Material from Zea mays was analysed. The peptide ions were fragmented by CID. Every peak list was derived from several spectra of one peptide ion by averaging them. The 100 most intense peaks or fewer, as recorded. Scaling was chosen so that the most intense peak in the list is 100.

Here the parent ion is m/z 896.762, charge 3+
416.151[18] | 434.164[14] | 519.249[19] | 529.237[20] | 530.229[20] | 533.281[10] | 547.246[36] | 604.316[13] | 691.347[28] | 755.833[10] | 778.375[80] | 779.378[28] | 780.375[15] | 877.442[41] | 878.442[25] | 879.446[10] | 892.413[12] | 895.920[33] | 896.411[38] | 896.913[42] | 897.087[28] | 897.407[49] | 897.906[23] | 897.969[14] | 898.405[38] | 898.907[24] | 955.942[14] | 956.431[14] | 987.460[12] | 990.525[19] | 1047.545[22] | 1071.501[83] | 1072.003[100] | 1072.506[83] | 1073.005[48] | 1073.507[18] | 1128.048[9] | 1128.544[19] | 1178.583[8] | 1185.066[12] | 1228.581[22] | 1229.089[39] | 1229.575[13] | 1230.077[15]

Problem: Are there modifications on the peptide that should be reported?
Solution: Yes, the peptide bears carbamidomethylation on C13.

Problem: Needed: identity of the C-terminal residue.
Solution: Arginine, R.

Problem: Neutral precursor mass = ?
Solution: 2687.264 Da, where the mass equals 3 times (m/z − 1.00728).

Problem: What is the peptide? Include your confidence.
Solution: TMSNLPAGLHQAC(cam)EMGLVSSAQMVR, 99%

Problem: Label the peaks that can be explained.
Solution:
b4-H2O: 416.151
b4: 434.164
a5: 519.249
b5-H2O: 529.237
b5-NH3: 530.229
y4: 533.281
b5: 547.246
y5: 604.316
y6: 691.347
b14²⁺: 755.833
y7: 778.375
y7 13C: 779.378
y7 13C2: 780.375
y8: 877.442
y8 13C: 878.442
y8 13C2: 879.446
b18²⁺: 955.942
b18²⁺ 13C: 956.431
y18²⁺: 987.460
y9: 990.525
y10: 1047.545
y20²⁺: 1071.501
y20²⁺ 13C: 1072.003
y20²⁺ 13C2: 1072.506
y20²⁺ 13C3: 1073.005
y21²⁺: 1128.048
y21²⁺ 13C: 1128.544
y11: 1178.583
y22²⁺: 1185.066
y23²⁺: 1228.581
y23²⁺ 13C: 1229.089
y23²⁺ 13C2: 1229.575
y23²⁺ 13C3: 1230.077

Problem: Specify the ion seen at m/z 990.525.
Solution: m/z 990.525 corresponds to y9, i.e. the last 9 residues (LVSSAQMVR), charge 1+.

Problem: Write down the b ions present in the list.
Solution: b4, b5, b14 and b18.